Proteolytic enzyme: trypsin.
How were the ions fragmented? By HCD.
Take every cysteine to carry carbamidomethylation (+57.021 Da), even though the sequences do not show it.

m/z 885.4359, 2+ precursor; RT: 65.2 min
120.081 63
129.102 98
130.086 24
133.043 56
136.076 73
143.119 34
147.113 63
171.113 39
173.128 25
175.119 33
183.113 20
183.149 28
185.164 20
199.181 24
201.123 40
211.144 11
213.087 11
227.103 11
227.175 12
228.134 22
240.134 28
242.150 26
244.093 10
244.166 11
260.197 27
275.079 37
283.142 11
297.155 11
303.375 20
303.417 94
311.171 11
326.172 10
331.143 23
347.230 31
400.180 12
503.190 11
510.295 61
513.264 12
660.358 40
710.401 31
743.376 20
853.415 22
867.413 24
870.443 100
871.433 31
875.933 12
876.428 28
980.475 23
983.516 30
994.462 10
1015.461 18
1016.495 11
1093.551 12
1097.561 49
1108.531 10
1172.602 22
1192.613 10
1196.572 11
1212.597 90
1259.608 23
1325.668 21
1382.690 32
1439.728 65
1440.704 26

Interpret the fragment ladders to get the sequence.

Precursor record: m/z 885.4359 | charge 2+ | neutral mass 1768.857 Da.

y ladder, read from the C-terminal end, beginning with water plus a proton (19.018):
y1 147.113: +128.095 = K
y2 260.197: +113.084 = L/I
y3 347.230: +87.033 = S
y4 510.295: +163.065 = Y
y6 710.401: +200.106 = a gap that may be L/I + S, or T + V (this step gives no order)
y7 870.443: +160.042 = C(+57.02)
y8 983.516: +113.073 = L/I
y9 1097.561: +114.045 = N
y10 1212.597: +115.036 = D
y11 1325.668: +113.071 = L/I
y12 1382.690: +57.022 = G
y13 1439.728: +57.038 = G
The whole peptide (MH+) lies 330.14 above the last y ion, matching residues left unassigned

b ions read from the N-terminal end; the starting point is a proton (1.007):
b2 171.113: +170.106 = a gap that may be A + V, or G + L/I (this step gives no order)
b3 331.143: +160.030 = C(+57.02)

These steps get as far as {170.106}CGGLDNLC{200.106}YSLK, leaving the gaps open. I and L are not distinguished.

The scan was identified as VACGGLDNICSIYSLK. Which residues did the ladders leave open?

170.106 Da is VA, whose residues add up to 170.106.
200.106 Da is SI, whose residues add up to 200.116.
Its calculated mass is 1768.849 Da, and the precursor gives 1768.857.

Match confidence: 99%
Identified fragments:
129.102,y1-H2O
130.086,y1-NH3
133.043,imm. C(cam)
136.076,imm. Y
143.119,a2
147.113,y1
171.113,b2
173.128,SI-CO internal
183.113,SI-H2O internal
201.123,SI internal
228.134,NI internal
260.197,y2
275.079,CGG internal
331.143,b3
347.230,y3
400.180,GLDN internal
503.190,DNIC internal
510.295,y4
710.401,y6
853.415,y7-NH3
870.443,y7
876.428,p-H2O++
983.516,y8
1097.561,y9
1212.597,y10
1325.668,y11
1382.690,y12
1439.728,y13